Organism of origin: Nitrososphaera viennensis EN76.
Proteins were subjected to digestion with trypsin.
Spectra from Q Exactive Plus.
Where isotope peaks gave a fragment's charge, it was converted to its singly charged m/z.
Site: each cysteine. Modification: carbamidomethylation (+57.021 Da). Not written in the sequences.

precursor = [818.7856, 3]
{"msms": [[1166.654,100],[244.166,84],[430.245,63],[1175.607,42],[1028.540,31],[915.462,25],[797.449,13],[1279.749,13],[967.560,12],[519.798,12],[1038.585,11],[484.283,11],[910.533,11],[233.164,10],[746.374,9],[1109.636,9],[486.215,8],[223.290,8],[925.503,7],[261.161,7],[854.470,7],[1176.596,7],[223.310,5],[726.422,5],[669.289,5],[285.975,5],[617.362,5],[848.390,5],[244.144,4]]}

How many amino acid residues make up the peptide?
It contains 22 residues.

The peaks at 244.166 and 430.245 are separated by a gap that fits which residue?
Difference 186.079, in line with tryptophan (W) (residue mass 186.079).

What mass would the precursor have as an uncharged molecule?
Subtract 1.00728 from the m/z and multiply the result by 3: 2453.335 Da.

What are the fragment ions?
y2 (244.166) | y3 (430.245) | y7 (915.462) | y8 (1028.540) | y9 (1175.607) | b4 (484.283) | b6 (726.422) | b7 (797.449) | b8 (910.533) | b9 (967.560) | b10 (1038.585) | b10^2+ (519.798) | b11 (1109.636) | b12 (1166.654) | b13 (1279.749) | IF-CO internal (233.164) | IF internal (261.161)

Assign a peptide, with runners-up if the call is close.
LVRDLEALGAAGIFLEDQIWPK
Confidence: secure

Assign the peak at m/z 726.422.
m/z 726.422, ion b6, the first 6 residues (LVRDLE), charge 1+.

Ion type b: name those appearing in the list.
b4, b6, b7, b8, b9, b10, b11, b12 and b13.